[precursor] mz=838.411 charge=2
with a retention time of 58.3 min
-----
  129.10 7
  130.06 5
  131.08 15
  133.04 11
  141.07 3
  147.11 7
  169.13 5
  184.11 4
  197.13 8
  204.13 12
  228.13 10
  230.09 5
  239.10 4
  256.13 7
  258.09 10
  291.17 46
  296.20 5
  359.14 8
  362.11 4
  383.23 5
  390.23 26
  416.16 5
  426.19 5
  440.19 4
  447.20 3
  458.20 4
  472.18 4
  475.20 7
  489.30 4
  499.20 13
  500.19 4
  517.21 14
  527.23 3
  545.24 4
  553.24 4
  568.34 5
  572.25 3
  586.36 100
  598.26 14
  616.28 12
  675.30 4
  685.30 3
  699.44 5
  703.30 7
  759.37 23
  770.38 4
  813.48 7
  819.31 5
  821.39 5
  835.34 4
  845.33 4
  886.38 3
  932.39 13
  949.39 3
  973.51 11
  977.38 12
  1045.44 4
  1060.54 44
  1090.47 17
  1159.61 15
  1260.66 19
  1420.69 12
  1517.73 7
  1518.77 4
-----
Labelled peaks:
- y1, 147.11
- y2, 204.13
- y3, 291.17
- y4, 390.23
- y5, 489.30
- y6, 586.36
- y7, 699.44
- y8, 813.48
- y9, 973.51
- y10, 1060.54
- y11, 1159.61
- y12, 1260.66
- y13, 1420.69
- y14^2+, 759.37
- b2, 256.13
- b3, 416.16
- b4, 517.21
- b5, 616.28
- b6, 703.30
- b8, 977.38
- b9, 1090.47
- y1-H2O, 129.10
- y6-H2O, 568.34
- b4-H2O, 499.20
- b5-H2O, 598.26
- b6-H2O, 685.30
- b7-H2O, 845.33
- a1, 131.08
- a2, 228.13
- a8, 949.39
- internal PV-CO, 169.13
- internal PV, 197.13
- internal PC[Carbamidomethyl]-CO, 230.09
- internal PC[Carbamidomethyl], 258.09
- internal PVV, 296.20
- internal PC[Carbamidomethyl]T, 359.14
- internal SC[Carbamidomethyl]N, 362.11
- internal PVVS, 383.23
- internal SC[Carbamidomethyl]NI, 475.20
- internal PC[Carbamidomethyl]TVS, 545.24
- Imm-C(cam), 133.04
Matches:
#1 [Carbamidomethyl]-TPC[Carbamidomethyl]TVSC[Carbamidomethyl]NIPVVSGK	fairly high
Modifications: carbamidomethylation on the N-terminus, carbamidomethylation on C3 and carbamidomethylation on C7 | Share of listed intensity explained: 84% | Protein: Fibrinogen beta chain (FGB, P02675) | Position in protein: 225-239 | Taxon: Homo sapiens | Precursor neutral mass: 1674.807 Da

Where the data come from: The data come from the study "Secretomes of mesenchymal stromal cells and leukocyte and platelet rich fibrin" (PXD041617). The sample was sourced from Homo sapiens. Sample details: material: L-PRF conditioned medium; extract: conditioned medium, 3 kDa ultrafiltration. Protein cleavage by trypsin. Instrument and fragmentation method: LTQ Orbitrap Elite, HCD.